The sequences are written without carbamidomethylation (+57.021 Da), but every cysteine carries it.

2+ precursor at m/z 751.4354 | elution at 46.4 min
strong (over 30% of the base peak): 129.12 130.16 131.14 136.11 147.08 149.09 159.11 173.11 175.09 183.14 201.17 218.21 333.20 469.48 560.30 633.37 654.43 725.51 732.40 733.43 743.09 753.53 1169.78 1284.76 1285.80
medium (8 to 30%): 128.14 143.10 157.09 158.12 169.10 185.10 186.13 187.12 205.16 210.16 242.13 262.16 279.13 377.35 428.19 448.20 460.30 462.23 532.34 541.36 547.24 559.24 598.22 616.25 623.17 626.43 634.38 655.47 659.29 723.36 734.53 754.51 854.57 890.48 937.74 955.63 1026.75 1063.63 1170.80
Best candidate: RLGTILVTTVDDAK
Chance of being right: 99%
Mods: none
Chemical formula: C65H116N18O22
Precursor mass error: +3.4 ppm
Bond coverage: 10 of 13
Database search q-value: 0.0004
From protein: Dynein heavy chain, putative (Tb11.02.0760, Q386I6)
Organism: Trypanosoma brucei
What each peak is: [(129.12, "a_1"), (147.08, "y_1"), (201.17, "y_2-NH3"), (218.21, "y_2"), (242.13, "a_2"), (333.20, "y_3"), (377.35, "b_7++"), (428.19, "b_4"), (448.20, "y_4"), (541.36, "b_5"), (547.24, "y_5"), (626.43, "a_6"), (654.43, "b_6"), (655.47, "b_6 iso1"), (753.53, "b_7"), (754.51, "b_7 iso1"), (854.57, "b_8"), (955.63, "b_9"), (1169.78, "b_11"), (1170.80, "b_11 iso1"), (1284.76, "b_12"), (1285.80, "b_12 iso1")]

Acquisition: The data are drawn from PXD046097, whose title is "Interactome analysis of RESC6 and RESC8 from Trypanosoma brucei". Sample origin: Trypanosoma brucei. Conditions of this sample: strain: procyclic form 29-13; material: mitochondrial extract; extract: streptavidin pulldown of biotinylated proteins; genotype: parental (no TurboID). Cleavage enzyme: trypsin. Fragmentation by HCD; spectra measured on Orbitrap Fusion Lumos. The fragment scans are low resolution (about ±0.5 m/z).